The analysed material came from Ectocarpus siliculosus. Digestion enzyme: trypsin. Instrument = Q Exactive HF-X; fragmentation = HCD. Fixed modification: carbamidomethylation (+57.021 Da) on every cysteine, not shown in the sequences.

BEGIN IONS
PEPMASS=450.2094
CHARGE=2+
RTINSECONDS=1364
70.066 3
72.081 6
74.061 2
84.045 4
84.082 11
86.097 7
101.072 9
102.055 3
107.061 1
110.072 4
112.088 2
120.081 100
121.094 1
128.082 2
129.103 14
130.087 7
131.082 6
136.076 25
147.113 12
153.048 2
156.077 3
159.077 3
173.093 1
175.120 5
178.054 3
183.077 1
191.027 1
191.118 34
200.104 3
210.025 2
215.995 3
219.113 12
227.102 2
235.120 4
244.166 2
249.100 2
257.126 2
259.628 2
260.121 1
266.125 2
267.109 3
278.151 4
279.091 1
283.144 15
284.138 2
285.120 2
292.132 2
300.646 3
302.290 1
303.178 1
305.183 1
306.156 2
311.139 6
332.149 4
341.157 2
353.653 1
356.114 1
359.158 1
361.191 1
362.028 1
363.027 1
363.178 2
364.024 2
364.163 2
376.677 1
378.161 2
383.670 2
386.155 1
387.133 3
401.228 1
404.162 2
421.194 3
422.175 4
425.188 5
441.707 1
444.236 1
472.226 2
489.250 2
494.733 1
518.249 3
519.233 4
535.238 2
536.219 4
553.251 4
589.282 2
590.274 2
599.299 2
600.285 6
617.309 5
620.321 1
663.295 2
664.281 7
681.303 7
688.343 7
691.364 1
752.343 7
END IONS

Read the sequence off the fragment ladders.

The neutral mass is 898.404 Da for the 2+ precursor at m/z 450.2094.

Beginning at water plus a proton (19.018), read the y ions from the C-terminus:
y1 147.113: +128.095 = K
y2 278.151: +131.038 = M
y3 425.188: +147.037 = M(+15.99)
y4 553.251: +128.063 = Q
y5 681.303: +128.052 = Q
y6 752.343: +71.040 = A
MH+ exceeds the last y ion by 147.07, corresponding to F

The peptide matched here is FAQQM(ox)MK; its mass is calculated as 898.404 Da.

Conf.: fairly high, 85%
Other contenders: FAQQMM(ox)K - very low, 15%
What each peak is for the first candidate:
84.05 immonium Q-17
84.08 immonium K-17
101.07 immonium Q
120.08 immonium F
129.10 y1-18
130.09 y1-17
147.11 y1
191.12 a2
200.10 internal AQ
219.11 b2
257.13 internal QQ
278.15 y2
341.16 y5^2+
361.19 y3-64
376.68 y6^2+
404.16 internal QQM(ox)
425.19 y3
489.25 y4-64
535.24 y4-18
536.22 y4-17
553.25 y4
617.31 y5-64
664.28 y5-17
681.30 y5
688.34 y6-64
752.34 y6